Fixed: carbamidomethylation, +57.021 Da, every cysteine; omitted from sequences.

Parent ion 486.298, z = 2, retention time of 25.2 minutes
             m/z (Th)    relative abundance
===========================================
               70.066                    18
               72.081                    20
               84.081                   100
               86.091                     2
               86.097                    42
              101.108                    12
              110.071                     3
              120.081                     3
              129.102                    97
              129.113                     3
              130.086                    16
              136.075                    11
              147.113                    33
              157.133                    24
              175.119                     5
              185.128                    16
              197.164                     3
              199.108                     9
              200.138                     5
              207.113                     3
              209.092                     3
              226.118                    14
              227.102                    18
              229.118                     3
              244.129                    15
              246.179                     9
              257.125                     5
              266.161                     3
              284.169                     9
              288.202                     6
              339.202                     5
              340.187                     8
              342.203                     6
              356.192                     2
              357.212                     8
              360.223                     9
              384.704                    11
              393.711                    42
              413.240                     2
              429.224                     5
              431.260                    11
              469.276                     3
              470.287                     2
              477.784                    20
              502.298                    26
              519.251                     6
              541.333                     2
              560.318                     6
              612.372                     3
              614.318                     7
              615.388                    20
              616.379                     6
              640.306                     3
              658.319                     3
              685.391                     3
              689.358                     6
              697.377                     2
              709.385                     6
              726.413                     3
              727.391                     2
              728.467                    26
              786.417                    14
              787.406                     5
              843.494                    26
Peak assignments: y1 147.113 | y2 246.179 | y3 360.223 | y4 431.260 | y5 502.298 | y6 615.388 | y7 728.467 | y8 843.494 | b2 244.129 | b3 357.212 | b5 541.333 | b6 612.372 | b7 726.413 | b8++ 413.240 | y1-H2O 129.102 | y1-NH3 130.086 | b2-H2O 226.118 | b2-NH3 227.102 | b3-H2O 339.202 | b3-NH3 340.187 | b7-NH3 709.385 | a1 101.108 | p-NH3++ 477.784 | internal LA-CO 157.133 | internal LA 185.128 | internal DL 229.118 | internal AAN 257.125 | internal DLL 342.203 | internal AANV 356.192 | Imm-V 72.081 | Imm-K-NH3 84.081 | Imm-L/I 86.097
Proposed peptide: KDLLAANVK 99%
Intensity explained: 74% | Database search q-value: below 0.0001 | Organism: Nasonia vitripennis | Order not shown by the fragments: none

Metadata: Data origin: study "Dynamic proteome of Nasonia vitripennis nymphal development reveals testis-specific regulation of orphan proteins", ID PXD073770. The sample derives from Nasonia vitripennis. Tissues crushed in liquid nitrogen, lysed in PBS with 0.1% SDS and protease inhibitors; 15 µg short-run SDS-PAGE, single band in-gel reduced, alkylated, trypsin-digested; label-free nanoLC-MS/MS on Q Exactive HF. The protein sample was treated with trypsin for digestion. The mass spectrometer used for acquisition was Q Exactive HF.